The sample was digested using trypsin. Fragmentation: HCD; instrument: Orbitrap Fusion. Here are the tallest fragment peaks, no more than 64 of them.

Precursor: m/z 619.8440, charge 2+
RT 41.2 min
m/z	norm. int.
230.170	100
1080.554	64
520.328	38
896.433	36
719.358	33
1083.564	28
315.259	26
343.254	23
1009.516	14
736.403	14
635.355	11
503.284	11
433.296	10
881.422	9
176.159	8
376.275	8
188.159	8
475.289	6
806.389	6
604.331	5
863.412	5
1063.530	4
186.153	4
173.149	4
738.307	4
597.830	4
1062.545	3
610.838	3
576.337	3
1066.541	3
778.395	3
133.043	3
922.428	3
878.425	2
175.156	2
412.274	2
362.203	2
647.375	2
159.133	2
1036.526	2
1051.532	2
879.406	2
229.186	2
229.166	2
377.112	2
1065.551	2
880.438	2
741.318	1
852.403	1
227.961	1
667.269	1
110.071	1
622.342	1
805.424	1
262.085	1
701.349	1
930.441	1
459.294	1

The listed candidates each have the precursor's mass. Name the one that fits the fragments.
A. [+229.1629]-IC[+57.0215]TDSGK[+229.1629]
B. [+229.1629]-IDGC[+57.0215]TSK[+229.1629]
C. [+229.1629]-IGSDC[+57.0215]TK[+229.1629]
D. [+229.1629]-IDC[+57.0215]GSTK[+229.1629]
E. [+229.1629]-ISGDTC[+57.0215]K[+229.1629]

Candidate A: [+229.1629]-IC[+57.0215]TDSGK[+229.1629]. Series b and y, matched ions: 12 for A, 4 for B, 4 for C, 4 for D and 4 for E.

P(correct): 95%
Peaks accounted for: 376.275: y1, 433.296: y2, 520.328: y3, 635.355: y4, 736.403: y5, 896.433: y6, 343.254: b1, 503.284: b2, 604.331: b3, 719.358: b4, 806.389: b5, 863.412: b6, 878.425: y6-H2O, 879.406: y6-NH3, 701.349: b4-H2O, 315.259: a1, 475.289: a2, 576.337: a3, 778.395: a5, 610.838: precursor-H2O++, 262.085: int C[+57.0215]T, 377.112: int C[+57.0215]TD, 133.043: imm C(cam), 230.170: intact tag